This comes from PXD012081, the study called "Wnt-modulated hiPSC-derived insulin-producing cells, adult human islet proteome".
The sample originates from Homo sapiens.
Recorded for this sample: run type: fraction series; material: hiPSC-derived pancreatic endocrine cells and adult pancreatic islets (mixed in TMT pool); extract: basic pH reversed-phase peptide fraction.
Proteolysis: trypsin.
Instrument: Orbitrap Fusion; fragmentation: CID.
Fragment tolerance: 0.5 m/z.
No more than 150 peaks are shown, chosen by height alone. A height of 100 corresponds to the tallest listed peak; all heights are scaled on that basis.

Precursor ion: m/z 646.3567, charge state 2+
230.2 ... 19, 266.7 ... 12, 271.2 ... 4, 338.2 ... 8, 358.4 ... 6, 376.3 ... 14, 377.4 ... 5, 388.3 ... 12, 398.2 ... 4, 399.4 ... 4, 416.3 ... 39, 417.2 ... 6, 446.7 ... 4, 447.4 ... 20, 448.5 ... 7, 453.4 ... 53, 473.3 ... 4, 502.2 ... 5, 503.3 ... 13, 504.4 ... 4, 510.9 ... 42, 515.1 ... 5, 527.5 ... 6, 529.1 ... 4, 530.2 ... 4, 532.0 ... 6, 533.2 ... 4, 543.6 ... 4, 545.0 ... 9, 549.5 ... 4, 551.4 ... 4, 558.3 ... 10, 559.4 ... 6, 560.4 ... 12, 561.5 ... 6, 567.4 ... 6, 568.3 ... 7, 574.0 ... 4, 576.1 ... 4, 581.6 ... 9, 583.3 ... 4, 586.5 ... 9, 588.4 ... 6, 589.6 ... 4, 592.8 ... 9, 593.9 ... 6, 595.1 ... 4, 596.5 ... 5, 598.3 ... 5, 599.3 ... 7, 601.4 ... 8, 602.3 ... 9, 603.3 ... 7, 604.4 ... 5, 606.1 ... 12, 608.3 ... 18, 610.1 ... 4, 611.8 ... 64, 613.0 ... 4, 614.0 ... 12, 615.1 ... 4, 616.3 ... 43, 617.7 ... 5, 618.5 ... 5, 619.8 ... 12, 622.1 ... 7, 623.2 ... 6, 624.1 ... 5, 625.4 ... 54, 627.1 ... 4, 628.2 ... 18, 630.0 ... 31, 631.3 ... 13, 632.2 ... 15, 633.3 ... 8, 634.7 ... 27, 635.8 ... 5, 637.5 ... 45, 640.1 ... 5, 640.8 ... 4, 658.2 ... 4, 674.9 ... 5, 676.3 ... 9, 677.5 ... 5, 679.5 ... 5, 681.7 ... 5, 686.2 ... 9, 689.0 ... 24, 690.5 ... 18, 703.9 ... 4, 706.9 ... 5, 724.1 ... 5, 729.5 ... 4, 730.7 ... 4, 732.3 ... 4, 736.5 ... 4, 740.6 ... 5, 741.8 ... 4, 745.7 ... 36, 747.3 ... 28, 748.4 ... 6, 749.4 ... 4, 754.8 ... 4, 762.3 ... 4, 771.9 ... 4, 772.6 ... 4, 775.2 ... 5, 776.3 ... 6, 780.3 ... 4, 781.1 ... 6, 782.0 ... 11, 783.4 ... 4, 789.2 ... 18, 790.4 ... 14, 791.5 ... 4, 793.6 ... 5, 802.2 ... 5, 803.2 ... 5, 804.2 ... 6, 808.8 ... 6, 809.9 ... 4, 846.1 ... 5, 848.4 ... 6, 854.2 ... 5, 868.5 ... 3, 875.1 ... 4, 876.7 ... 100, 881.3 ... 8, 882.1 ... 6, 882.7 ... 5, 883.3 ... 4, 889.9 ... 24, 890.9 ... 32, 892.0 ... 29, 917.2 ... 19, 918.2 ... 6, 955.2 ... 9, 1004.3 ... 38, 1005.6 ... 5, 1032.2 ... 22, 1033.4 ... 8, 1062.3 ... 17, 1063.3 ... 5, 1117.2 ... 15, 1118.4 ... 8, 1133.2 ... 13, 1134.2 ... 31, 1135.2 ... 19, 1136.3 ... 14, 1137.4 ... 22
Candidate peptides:
* [TMT6plex]-WSLMEQIR [0.99]
Mods: a TMT 6/10/11-plex tag on the N-terminus
Chemical formula: C55[13C]4H95N14[15N]O15S
Monoisotopic mass: 1290.6957 Da
Intensity explained: 21%
Bonds covered: 5 of 7
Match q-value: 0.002
Order not fixed by the main ion series: E5-Q6, I7-R8
Explained peaks: 388.3 [a1], 416.3 [y3 or b1], 503.3 [b2], 504.4 [b2 M+1], 588.4 [a3], 598.3 [b3-H2O], 616.3 [b3], 637.5 [prec-H2O++], 676.3 [y5], 729.5 [b4-H2O], 747.3 [b4], 748.4 [b4 M+1], 876.7 [y7], 1004.3 [b6]